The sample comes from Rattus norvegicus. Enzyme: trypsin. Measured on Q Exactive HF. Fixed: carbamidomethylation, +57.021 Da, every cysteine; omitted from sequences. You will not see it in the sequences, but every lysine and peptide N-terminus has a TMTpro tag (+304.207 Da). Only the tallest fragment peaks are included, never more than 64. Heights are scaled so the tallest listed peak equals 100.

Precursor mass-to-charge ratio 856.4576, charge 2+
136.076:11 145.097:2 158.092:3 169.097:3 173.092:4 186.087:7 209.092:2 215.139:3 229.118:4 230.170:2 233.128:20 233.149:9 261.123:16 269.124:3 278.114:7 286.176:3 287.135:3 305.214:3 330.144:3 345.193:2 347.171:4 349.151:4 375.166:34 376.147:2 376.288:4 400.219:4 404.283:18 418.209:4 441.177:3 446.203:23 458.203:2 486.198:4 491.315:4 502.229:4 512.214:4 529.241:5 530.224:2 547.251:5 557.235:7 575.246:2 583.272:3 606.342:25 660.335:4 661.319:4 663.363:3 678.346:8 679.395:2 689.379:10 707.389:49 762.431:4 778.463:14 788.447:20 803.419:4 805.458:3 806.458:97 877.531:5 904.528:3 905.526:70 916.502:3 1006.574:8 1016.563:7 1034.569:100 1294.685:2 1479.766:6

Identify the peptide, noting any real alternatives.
{"VSDTVVEPYNATL": "secure, 99%"}

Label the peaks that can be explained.
136.076 imm Y | 145.097 int. AT-CO | 158.092 int. NA-CO | 173.092 int. AT | 186.087 int. NA | 215.139 y2-H2O | 229.118 int. VE | 233.128 int. PY-CO | 233.149 y2 | 261.123 int. PY | 269.124 int. NAT-H2O | 278.114 int. YN | 286.176 y3-H2O | 287.135 int. NAT | 305.214 whole tag | 349.151 int. YNA | 375.166 int. PYN | 376.288 a1 | 400.219 y4-H2O | 404.283 b1 | 446.203 int. PYNA | 491.315 b2 | 547.251 int. PYNAT | 606.342 b3 | 660.335 y6-H2O | 661.319 y6-NH3 | 678.346 y6 | 679.395 a4 | 689.379 b4-H2O | 707.389 b4 | 778.463 a5 | 788.447 b5-H2O | 806.458 b5 | 877.531 a6 | 905.526 b6 | 1006.574 a7 | 1016.563 b7-H2O | 1034.569 b7 | 1294.685 b9 | 1479.766 b11

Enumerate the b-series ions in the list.
b1, b2, b3, b4, b5, b6, b7, b9 and b11.

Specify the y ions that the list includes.
y2 and y6.

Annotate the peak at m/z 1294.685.
Peak at m/z 1294.685, assigned b9: the first 9 residues (VSDTVVEPY), charge 1+.

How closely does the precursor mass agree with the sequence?
By calculation the m/z is 856.4573, which means an error of +0.3 ppm.